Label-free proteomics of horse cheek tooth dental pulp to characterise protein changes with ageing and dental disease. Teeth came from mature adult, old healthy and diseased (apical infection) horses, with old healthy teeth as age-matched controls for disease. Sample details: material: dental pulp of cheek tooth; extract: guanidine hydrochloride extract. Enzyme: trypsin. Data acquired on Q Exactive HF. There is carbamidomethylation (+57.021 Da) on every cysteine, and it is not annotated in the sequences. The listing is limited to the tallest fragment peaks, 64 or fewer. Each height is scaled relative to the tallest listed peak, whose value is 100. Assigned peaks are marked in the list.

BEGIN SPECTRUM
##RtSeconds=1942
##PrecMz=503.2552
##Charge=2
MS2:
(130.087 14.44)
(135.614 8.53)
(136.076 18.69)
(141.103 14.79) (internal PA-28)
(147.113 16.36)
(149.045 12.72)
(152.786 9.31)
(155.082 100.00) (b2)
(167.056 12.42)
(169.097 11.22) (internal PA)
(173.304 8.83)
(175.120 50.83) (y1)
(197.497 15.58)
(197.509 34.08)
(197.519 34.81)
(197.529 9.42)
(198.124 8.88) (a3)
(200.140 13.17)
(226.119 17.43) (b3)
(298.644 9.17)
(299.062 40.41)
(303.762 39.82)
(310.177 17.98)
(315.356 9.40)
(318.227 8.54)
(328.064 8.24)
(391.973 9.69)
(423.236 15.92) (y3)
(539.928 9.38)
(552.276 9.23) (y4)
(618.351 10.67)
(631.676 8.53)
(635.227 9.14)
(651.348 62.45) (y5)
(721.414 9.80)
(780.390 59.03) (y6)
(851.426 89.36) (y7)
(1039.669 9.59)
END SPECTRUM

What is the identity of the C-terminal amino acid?
R, that is, arginine.

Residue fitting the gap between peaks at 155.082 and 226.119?
The peaks are 71.037 apart, matching alanine (A) with residue mass 71.037.

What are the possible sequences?
GPAEVETFR
P(correct): 99%